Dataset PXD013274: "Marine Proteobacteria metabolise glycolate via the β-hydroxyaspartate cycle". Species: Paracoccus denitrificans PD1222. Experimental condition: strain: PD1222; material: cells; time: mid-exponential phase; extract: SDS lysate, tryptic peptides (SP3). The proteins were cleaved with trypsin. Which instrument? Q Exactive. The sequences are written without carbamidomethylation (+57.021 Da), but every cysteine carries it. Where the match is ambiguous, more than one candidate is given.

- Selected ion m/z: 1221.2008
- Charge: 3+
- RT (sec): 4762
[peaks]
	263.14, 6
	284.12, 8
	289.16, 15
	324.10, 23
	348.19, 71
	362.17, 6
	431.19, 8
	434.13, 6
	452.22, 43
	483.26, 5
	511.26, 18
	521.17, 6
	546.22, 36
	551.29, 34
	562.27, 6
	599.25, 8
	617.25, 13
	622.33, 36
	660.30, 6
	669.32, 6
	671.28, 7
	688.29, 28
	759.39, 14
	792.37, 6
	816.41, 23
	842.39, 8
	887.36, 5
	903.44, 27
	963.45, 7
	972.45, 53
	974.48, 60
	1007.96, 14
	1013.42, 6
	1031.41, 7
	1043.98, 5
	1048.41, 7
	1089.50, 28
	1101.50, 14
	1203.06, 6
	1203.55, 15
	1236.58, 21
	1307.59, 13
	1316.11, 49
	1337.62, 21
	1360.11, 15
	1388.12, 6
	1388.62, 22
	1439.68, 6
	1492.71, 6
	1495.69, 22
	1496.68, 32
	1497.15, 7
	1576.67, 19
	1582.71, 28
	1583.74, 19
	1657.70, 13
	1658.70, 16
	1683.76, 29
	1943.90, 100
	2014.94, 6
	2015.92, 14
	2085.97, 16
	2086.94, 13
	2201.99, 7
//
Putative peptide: TFVYCSEGSPEGFDAAPYTSGTTFDASGHAVYNR 0.99
Mods: only the fixed ones
Elemental formula: C161H225N41O56S
Precursor mass error: +1.8 ppm
Explained intensity: 78%
Bonds covered: 23 of 33
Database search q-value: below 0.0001
Protein's organism: Paracoccus denitrificans
Neutral mass: 3660.581 Da
Order taken from the database: T1-V3, S6-E7, G8-S9, P10-E11, G12-D14, P17-Y18, G21-T22, N33-R34
Interpreted peaks: VY internal (263.14), PEG internal (284.12), y2 (289.16), YC internal (324.10), b3 (348.19), PYT internal (362.17), PEGF internal (431.19), CSEG internal (434.13), y3 (452.22), a4 (483.26), b4 (511.26), PEGFD internal (546.22), y4 (551.29), PEGFDA internal (617.25), y5 (622.33), y12++ (669.32), b5 (671.28), y6 (759.39), y7 (816.41), y16++ (842.39), b7 (887.36), y8 (903.44), y18-H2O++ (963.45), y18++ (972.45), y9 (974.48), y19++ (1007.96), b9-H2O (1013.42), b9 (1031.41), y10 (1089.50), y23++ (1203.06), y23++ M+1 (1203.55), y11 (1236.58), y25-NH3++ (1307.59), y25++ (1316.11), y12 (1337.62), y27++ (1388.12), y14 (1495.69), y15 (1582.71), y31++ (1657.70), y16 (1683.76), y18 (1943.90), y19 (2014.94), y20 (2085.97)